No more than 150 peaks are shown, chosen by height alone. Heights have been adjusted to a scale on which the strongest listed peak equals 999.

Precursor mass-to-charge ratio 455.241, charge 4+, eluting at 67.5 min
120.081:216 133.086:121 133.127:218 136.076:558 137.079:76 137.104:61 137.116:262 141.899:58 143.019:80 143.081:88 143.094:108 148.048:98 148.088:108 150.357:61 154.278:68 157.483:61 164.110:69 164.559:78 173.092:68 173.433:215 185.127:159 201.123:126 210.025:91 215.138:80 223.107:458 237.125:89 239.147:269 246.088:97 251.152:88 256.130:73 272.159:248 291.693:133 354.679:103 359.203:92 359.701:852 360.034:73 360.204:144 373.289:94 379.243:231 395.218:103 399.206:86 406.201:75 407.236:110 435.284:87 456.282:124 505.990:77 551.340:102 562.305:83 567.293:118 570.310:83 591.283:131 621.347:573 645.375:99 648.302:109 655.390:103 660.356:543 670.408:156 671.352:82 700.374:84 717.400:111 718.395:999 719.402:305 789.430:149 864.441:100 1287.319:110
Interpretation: LK(+8.01)EIYENMAPGENK(+8.01)R(+10.01)
Estimated confidence: 99%
Explained intensity: 40%; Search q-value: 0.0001; Protein: 26S proteasome non-ATPase regulatory subunit 2 (PSMD2, Q13200); Protein positions: 106-120; Observed mass: 1816.935 Da; Residues whose order the peaks leave open: L1-E3, I4-Y5, E6-M8, G11-E12, N13-K14
Assignments: 718.40 -> y6; 359.70 -> y6^2; 621.35 -> y5; 136.08 -> immonium Y; 719.40 -> y6+i; 379.24 -> b3; 185.13 -> y1; 789.43 -> y7; 360.20 -> y6^2+i; 655.39 -> b5; 395.22 -> y7^2; 435.28 -> y3; 137.08 -> immonium Y+i

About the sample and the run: Sample origin: Homo sapiens. Sample conditions: strain: HEK293T; material: cells; extract: FLAG pull-down of PP7-tagged RNA. The peptides result from digestion with trypsin. Acquisition: HCD on Orbitrap Fusion.